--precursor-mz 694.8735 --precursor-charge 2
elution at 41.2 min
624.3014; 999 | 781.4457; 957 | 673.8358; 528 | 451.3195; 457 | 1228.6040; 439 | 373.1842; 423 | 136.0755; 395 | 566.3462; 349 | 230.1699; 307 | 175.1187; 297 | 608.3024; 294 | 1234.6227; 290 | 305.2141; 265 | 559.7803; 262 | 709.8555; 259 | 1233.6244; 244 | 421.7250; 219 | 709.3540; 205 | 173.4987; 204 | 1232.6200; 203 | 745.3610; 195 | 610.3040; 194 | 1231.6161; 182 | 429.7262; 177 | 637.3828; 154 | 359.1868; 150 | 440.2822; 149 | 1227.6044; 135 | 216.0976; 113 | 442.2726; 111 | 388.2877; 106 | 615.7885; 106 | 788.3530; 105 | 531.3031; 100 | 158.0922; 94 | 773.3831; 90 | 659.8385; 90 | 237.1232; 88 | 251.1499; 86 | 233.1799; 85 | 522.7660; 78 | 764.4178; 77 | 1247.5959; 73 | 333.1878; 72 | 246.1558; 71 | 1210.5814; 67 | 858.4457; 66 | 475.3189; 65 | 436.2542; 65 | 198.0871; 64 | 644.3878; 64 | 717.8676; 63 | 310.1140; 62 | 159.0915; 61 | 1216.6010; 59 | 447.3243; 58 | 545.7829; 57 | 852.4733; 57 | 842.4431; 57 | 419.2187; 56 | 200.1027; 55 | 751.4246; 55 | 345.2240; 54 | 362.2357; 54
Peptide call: [TMTpro]-MGDHLWVAR (99%)
Modified residues: a TMTpro tag on the N-terminus
Elemental formula: C56[13C]7H98N16[15N]2O15S
Theoretical neutral mass: 1387.7355 Da
Backbone bonds with an ion: 7 of 8
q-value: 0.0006
From protein: Glutamine synthetase (Glul, P09606)
Residues: 214-222
Protein's organism: Rattus norvegicus
Residues the ladder does not order: G2-D3
Fragment matches: 175.1187 y1, 246.1558 y2, 345.2240 y3, 531.3031 y4, 644.3878 y5, 781.4457 y6, 436.2542 b1, 608.3024 b3, 745.3610 b4, 373.1842 b4 2+, 858.4457 b5, 429.7262 b5 2+, 522.7660 b6 2+, 158.0922 y1-NH3, 764.4178 y6-NH3, 310.1140 int(GDH), 159.0915 imm(W), 305.2141 intact tag

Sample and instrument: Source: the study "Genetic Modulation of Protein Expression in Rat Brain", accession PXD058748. The sample was taken from Rattus norvegicus. Experimental condition: material: whole brain. Digest: trypsin. Data were collected with HCD fragmentation on Orbitrap Fusion.